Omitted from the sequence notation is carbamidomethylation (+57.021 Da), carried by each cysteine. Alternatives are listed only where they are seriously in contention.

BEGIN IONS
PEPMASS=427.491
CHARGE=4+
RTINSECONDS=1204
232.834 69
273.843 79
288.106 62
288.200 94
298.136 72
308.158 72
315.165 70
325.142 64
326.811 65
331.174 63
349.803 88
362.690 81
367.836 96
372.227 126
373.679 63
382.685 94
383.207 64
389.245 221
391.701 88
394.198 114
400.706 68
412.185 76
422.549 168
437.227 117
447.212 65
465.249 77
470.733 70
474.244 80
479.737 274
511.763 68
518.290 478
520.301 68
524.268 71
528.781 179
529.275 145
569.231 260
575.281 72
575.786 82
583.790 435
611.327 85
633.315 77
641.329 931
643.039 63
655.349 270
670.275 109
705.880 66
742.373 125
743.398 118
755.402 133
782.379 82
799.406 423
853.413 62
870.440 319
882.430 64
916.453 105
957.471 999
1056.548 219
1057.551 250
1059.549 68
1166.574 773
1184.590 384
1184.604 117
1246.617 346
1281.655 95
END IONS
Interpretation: VVVKPQVSAGSHETIR (prob. 99%)
Elemental formula: C74H127N23O23 | Calculated monoisotopic mass: 1705.9475 Da | Backbone bonds with an ion: 11 of 15 | From protein: ATP-grasp domain protein (CCNA_03848, A0A0H3CDC5) | Position in protein: 136-151 | Neutral mass: 1705.935 Da | Specificity: one end was not made by the enzyme | Stretches of unproven order: V1-K4, I15-R16
Assigned peaks: y2 at 288.200, int QVS at 315.165, y6-H2O++ at 362.690, y3-NH3 at 372.227, y3 at 389.245, y7-NH3++ at 391.701, y9-NH3++ at 470.733, y4 at 518.290, y10++ at 528.781, y11-H2O++ at 583.790, y12++ at 641.329, y5 at 655.349, y6 at 742.373, y7-NH3 at 782.379, y7 at 799.406, y8-NH3 at 853.413, y8 at 870.440, y9 at 957.471, y10 at 1056.548, y10 iso1 at 1057.551, y11-H2O at 1166.574, y11 at 1184.604, y12 at 1281.655

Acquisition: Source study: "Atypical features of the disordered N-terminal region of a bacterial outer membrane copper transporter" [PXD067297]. The biological material was derived from Caulobacter vibrioides NA1000. The sample: strain: NA1000; medium: PYE. The enzyme used for digestion was trypsin. Acquisition was done on timsTOF Pro.